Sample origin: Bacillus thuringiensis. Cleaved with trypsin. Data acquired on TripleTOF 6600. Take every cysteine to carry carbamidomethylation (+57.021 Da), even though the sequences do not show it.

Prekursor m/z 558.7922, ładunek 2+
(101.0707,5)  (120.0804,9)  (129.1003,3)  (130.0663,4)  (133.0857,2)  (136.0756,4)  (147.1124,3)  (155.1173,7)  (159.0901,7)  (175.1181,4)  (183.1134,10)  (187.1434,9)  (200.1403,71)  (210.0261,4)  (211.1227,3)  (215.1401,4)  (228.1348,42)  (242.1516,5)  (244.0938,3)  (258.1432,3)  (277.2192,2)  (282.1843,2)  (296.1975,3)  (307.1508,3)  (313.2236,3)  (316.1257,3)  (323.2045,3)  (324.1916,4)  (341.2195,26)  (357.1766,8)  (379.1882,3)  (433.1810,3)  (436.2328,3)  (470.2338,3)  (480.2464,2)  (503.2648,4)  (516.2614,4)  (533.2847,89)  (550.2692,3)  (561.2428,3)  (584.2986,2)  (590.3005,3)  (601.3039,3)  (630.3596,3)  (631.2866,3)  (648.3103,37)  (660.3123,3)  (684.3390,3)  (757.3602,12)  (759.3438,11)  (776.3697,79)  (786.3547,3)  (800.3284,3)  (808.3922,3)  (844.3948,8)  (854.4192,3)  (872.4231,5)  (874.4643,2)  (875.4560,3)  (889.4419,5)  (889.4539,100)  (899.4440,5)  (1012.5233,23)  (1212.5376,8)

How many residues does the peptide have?
Its length is 9 residues.

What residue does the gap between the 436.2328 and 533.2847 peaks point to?
The residue mass of proline (P) is 97.0528, which matches the gap of 97.0519.

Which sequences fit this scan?
NLLQDPNFR
Confidence: secure, 99%

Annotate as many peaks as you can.
101.0707,imm. Q
120.0804,imm. F
175.1181,y1
200.1403,a2
228.1348,b2
242.1516,internal LQ
244.0938,internal QD
313.2236,a3
323.2045,b3-H2O
324.1916,b3-NH3
341.2195,b3
357.1766,internal LQD
436.2328,y3
516.2614,y4-NH3
533.2847,y4
584.2986,b5
631.2866,y5-NH3
648.3103,y5
759.3438,y6-NH3
776.3697,y6
872.4231,y7-NH3
889.4539,y7

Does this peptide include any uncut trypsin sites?
The peptide contains none.

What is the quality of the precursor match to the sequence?
Taking 558.7935 as the calculated m/z, the error equals -2.2 ppm.